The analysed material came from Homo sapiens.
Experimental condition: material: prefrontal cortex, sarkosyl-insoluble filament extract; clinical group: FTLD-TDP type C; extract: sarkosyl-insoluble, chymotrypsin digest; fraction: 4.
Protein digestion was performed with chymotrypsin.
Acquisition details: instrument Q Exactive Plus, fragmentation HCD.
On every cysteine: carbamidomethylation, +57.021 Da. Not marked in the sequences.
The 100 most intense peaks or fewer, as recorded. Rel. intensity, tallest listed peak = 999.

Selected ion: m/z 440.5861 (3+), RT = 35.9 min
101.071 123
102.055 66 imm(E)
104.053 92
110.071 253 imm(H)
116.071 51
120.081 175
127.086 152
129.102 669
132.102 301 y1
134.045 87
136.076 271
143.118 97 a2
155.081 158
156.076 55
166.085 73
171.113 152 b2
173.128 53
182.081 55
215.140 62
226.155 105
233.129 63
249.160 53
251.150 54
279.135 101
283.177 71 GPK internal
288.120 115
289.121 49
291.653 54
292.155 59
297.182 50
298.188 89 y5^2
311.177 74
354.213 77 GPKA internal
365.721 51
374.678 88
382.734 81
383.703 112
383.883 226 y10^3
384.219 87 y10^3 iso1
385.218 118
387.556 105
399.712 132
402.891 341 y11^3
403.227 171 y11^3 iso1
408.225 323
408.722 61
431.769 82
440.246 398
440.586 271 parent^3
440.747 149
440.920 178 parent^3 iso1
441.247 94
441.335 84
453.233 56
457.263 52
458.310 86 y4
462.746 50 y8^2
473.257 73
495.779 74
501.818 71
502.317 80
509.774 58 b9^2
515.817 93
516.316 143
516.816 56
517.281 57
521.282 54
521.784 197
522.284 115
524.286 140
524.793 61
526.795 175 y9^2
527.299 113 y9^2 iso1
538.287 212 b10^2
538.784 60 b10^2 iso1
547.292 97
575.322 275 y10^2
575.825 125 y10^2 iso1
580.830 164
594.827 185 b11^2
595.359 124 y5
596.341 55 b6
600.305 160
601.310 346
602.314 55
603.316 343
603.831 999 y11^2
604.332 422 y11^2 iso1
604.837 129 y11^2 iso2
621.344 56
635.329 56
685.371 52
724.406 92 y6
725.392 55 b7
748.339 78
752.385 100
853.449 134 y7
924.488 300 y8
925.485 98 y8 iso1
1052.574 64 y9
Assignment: IGPKAEEHRGLL (99%)
Calculated mass: 1318.7357 Da | Share of listed intensity explained: 45% | Cleavages seen: 11 of 11 | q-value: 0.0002 | Precursor neutral mass: 1318.736 Da